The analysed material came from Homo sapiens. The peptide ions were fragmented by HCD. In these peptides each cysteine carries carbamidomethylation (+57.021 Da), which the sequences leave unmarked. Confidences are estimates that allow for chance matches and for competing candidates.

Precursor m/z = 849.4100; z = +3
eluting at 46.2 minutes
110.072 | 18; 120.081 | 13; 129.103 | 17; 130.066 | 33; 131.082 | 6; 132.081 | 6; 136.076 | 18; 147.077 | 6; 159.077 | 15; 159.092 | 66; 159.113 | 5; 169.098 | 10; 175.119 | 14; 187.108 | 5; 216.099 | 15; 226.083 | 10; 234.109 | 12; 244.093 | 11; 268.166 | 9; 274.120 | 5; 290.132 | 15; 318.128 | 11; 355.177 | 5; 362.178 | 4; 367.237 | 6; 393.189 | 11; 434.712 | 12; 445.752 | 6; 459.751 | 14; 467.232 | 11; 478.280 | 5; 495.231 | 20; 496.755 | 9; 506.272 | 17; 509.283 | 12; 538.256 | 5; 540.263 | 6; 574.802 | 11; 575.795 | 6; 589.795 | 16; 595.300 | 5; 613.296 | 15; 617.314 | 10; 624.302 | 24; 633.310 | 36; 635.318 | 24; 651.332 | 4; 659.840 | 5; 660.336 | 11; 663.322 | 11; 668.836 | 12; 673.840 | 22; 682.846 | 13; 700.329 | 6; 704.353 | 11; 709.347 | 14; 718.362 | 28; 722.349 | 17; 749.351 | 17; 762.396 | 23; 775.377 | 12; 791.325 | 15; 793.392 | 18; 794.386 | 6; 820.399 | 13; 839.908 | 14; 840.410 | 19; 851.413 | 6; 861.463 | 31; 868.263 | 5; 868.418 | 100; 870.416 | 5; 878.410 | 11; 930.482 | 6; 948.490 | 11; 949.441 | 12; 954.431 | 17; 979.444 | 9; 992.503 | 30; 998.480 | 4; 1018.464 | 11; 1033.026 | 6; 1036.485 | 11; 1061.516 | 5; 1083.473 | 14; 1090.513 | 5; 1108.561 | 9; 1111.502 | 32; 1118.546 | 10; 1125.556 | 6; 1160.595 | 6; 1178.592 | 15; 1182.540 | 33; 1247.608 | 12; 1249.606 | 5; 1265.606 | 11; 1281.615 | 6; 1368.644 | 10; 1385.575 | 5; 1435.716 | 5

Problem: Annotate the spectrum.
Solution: 147.077 (y2 +AG); 234.109 (y3 +S); 613.296 (y6 +HLE); 700.329 (y7 +S); 868.418 (y9 +PA); 434.712 (y9^2+); 1111.502 (y11 +NE); 1182.540 (y12 +A); 1281.615 (y13 +V); 1368.644 (y14 +S); 495.231 (b4); 663.322 (b6 +PA); 762.396 (b7 +V); 861.463 (b8 +V); 992.503 (b9 +M); 496.755 (b9^2+); 1178.592 (b10 +W); 589.795 (b10^2+); 1265.606 (b11 +S); 633.310 (b11^2+); 682.846 (b12^2+ +V); 1435.716 (b13 +A); 718.362 (b13^2+); 775.377 (b14^2+ +N); 839.908 (b15^2+ +E); 216.099 (y3-18); 979.444 (y10-18); 1247.608 (b11-18); 624.302 (b11-18^2+); 673.840 (b12-18^2+); 131.082 (internal-AS-28); 159.077 (internal-AS); 159.113 (internal-SV-28); 169.098 (internal-PA); 187.108 (internal-SV); 226.083 (internal-NE-18); 244.093 (internal-NE); 268.166 (internal-PAV); 274.120 (internal-WS); 290.132 (internal-MW-28); 318.128 (internal-MW); 367.237 (internal-PAVV); 393.189 (internal-PASH); 506.272 (internal-PASHL); 635.318 (internal-PASHLE); 110.072 (imm(H)); 159.092 (imm(W)); 840.410 (b15^2+ isotope)

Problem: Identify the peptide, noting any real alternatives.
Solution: DKNHPAVVMWSVANEPASHLESAG 0.99

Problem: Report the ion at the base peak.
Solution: m/z 868.418 is assigned as y9, that is, the last 9 residues (PASHLESAG), charge 1+.

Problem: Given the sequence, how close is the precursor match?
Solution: Expected m/z 849.4079; deviation +2.4 ppm.

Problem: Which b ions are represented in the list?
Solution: b4, b6, b7, b8, b9, b10, b11, b12, b13, b14 and b15.

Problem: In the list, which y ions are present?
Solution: y2, y3, y6, y7, y9, y11, y12, y13 and y14.